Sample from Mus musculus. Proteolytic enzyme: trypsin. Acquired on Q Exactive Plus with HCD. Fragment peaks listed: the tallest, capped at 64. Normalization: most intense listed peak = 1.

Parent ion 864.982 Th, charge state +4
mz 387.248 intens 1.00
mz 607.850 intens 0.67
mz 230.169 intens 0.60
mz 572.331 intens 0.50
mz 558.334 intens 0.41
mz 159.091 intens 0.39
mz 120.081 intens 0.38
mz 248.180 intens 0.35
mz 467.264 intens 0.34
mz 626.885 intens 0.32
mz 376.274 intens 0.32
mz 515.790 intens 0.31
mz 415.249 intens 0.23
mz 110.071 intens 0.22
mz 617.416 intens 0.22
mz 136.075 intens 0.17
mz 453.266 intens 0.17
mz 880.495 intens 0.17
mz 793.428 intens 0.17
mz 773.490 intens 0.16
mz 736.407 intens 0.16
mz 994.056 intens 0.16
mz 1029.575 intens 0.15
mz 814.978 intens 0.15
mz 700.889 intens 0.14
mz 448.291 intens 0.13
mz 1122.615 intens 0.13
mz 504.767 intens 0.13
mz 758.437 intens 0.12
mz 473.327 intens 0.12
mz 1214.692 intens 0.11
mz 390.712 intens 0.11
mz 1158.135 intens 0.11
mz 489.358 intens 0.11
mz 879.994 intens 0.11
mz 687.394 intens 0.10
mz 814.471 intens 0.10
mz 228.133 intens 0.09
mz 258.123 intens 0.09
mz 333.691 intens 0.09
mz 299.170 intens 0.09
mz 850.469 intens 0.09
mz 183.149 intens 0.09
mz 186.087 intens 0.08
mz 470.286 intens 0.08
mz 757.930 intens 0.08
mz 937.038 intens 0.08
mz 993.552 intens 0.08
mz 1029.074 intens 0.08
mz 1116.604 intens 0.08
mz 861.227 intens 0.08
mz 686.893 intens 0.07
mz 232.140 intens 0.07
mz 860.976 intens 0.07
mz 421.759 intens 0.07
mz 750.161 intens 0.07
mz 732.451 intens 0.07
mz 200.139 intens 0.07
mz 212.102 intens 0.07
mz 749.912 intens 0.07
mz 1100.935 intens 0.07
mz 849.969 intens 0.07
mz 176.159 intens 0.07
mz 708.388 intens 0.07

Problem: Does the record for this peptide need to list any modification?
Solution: Yes. Reportable: a TMT 6/10/11-plex tag on the N-terminus, a TMT 6/10/11-plex tag on K1, carbamidomethylation on C4, a TMT 6/10/11-plex tag on K17 and a TMT 6/10/11-plex tag on K21.

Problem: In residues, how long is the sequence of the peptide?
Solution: Residues: 21.

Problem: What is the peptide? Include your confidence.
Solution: [TMT6plex]-K[TMT6plex]ADC[Carbamidomethyl]PIAWANLMLFDYK[TMT6plex]DQLK[TMT6plex], very high, 99%

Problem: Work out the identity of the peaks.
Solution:
  376.274 y1
  489.358 y2
  617.416 y3
  626.885 y6++
  757.930 y8++
  814.471 y9++
  879.994 y10++
  993.552 y12++
  1029.074 y13++
  773.490 b3
  387.248 b3++
  467.264 b4++
  515.790 b5++
  572.331 b6++
  1214.692 b7
  607.850 b7++
  700.889 b8++
  736.407 b9++
  793.428 b10++
  849.969 b11++
  186.087 internal-AN
  200.139 internal-NL-CO
  228.133 internal-NL
  258.123 internal-AW
  299.170 internal-ANL
  120.081 immonium F
  136.075 immonium Y
  159.091 immonium W
  230.169 whole tag
  758.437 y8++ isotope
  814.978 y9++ isotope
  850.469 b11++ isotope
  880.495 y10++ isotope
  994.056 y12++ isotope
  1029.575 y13++ isotope

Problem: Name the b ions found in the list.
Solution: b3, b4, b5, b6, b7, b8, b9, b10 and b11.